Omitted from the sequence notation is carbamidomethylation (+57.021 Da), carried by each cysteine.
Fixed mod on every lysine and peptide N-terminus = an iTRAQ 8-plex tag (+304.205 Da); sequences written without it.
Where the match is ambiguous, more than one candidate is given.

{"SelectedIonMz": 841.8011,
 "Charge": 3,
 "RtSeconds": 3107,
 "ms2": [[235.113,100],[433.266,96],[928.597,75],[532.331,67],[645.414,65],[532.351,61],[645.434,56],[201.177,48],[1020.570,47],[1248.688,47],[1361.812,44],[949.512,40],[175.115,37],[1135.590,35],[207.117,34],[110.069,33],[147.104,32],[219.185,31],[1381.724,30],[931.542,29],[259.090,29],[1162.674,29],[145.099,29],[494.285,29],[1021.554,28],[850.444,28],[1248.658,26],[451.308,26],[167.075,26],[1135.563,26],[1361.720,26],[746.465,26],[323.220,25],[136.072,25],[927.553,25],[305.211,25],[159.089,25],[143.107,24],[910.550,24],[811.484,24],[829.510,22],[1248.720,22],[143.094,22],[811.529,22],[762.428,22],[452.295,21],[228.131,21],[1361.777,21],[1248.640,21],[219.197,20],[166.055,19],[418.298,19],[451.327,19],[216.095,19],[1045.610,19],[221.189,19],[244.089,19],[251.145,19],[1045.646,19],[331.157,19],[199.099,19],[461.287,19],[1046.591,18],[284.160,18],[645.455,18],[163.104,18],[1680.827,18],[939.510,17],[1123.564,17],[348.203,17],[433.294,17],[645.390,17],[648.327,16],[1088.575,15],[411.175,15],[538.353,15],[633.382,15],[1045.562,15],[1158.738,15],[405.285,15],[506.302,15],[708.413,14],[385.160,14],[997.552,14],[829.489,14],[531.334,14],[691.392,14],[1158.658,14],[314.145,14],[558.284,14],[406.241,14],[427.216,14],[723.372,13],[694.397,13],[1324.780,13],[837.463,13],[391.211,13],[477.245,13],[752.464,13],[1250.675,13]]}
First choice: QVLPSVPHLLDAVQVEATFR - probable, 90%
Mods: only the fixed ones | Calculated mass: 2522.4164 Da | Backbone bonds with an ion: 10 of 19 | Precursor neutral mass: 2522.381 Da | Stretches of unproven order: P4-S5, V6-H8, D11-A12, Q14-F19
Matched peaks: 110.069 = H immonium, 175.115 = y1, 305.211 = whole tag, 433.266 = b1, 477.245 = y4-17, 532.331 = b2, 645.414 = b3, 811.484 = b5-18, 829.510 = b5, 850.444 = y7, 910.550 = b6-18, 949.512 = y8, 1135.563 = y10, 1162.674 = b8, 1248.658 = y11, 1361.720 = y12

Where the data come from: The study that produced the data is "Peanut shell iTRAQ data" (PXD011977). In terms of species, the sample is from Arachis hypogaea. Sample details: run type: fraction series; material: shell; extract: high-pH reversed-phase peptide fraction; itraq channels: mixed treatment conditions. Proteolytic enzyme: trypsin. MS/MS acquired on TripleTOF 5600.